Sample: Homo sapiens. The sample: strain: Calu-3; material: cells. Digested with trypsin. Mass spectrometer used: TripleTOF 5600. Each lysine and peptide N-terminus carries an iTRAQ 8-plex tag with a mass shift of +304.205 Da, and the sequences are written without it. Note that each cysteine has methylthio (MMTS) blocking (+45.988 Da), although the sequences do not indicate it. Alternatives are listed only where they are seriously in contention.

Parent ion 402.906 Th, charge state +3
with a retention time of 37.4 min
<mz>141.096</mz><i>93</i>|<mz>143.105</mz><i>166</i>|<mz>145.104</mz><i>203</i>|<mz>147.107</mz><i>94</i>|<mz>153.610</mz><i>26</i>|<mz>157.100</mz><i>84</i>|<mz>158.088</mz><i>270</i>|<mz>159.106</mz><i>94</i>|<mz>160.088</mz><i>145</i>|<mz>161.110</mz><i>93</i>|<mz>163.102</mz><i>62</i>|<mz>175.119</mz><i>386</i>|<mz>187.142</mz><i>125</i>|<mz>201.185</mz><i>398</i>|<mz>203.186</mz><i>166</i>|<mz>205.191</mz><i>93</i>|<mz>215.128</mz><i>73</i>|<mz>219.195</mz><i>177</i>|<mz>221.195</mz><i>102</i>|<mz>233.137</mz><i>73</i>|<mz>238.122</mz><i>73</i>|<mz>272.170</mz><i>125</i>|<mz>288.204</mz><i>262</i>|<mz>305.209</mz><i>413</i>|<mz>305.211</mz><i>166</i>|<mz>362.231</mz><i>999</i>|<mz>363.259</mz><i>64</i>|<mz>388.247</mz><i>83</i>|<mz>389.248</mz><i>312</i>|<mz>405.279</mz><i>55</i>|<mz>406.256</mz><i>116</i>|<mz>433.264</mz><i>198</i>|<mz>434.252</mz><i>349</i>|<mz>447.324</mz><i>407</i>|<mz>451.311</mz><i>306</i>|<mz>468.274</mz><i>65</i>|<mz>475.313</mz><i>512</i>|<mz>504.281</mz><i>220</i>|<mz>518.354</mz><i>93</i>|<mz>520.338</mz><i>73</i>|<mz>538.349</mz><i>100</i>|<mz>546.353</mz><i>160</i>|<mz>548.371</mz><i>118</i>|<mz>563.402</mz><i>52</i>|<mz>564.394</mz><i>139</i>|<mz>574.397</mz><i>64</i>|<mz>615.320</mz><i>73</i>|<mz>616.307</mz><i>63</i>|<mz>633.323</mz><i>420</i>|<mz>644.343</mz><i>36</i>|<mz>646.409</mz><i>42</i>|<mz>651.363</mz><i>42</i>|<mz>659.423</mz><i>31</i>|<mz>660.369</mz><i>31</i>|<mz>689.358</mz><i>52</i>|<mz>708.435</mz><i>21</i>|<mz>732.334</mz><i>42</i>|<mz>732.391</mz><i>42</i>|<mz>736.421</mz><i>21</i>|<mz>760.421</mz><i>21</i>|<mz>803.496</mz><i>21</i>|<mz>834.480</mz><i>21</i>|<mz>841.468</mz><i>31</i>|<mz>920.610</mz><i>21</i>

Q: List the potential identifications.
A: GLVEDTLR
Estimated confidence: firm, 99%

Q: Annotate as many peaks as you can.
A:
175.119: y1+
288.204: y2+
362.231: b1+
389.248: y3+
447.324: a2+
475.313: b2+
504.281: y4+
574.397: b3+
615.320: y5-H2O+
633.323: y5+
732.391: y6+